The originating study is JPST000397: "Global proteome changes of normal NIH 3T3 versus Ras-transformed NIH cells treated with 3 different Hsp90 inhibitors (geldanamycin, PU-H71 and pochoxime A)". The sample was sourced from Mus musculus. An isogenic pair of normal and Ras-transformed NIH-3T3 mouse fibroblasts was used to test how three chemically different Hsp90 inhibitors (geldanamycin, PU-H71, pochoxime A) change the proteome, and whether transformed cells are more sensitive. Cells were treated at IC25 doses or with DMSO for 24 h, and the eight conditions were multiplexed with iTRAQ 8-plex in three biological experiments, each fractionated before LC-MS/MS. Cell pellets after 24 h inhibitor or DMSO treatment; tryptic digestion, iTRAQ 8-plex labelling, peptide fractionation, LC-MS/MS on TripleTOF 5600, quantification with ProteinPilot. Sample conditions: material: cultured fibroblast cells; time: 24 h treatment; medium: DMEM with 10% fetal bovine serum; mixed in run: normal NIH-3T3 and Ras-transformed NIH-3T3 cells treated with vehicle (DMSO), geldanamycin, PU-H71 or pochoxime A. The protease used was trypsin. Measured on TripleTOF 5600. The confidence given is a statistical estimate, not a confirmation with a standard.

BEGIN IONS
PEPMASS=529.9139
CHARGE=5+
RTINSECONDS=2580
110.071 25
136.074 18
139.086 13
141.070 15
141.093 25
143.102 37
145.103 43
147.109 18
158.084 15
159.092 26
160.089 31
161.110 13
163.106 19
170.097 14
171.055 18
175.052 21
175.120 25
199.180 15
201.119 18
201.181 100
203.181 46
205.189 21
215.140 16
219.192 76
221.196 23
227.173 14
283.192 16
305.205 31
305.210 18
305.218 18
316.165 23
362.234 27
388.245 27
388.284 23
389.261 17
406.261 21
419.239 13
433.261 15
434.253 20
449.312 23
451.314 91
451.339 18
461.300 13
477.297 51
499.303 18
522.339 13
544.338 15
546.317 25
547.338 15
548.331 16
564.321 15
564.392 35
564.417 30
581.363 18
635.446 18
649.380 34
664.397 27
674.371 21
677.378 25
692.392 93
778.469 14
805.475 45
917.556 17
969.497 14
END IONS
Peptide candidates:
  (itraq8)-TASQLLSDLTDK(itraq8)EALK(itraq8) (99%)
Modifications: an iTRAQ 8-plex tag on the N-terminus, an iTRAQ 8-plex tag on K12 and an iTRAQ 8-plex tag on K16; Chemical formula: C95[13C]21H201N28[15N]3O37; Calculated mass: 2644.5415 Da; Precursor error: -3.2 ppm; Share of listed intensity explained: 30%; Bonds covered: 8 of 15; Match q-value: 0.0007; Protein match: DNA repair protein RAD50 (Rad50, P70388); Protein positions: 410-425; Organism: Mus musculus; Measured neutral mass: 2644.533 Da; Order not shown by the fragments: L6-E13
What each peak is: 406.261 b1; 451.314 y1; 477.297 b2; 546.317 b3-18; 564.321 b3; 564.392 y2; 635.446 y3; 649.380 int(TDK(itraq8)); 664.397 a4; 674.371 b4-18; 677.378 int(DK(itraq8)E); 692.392 b4; 805.475 b5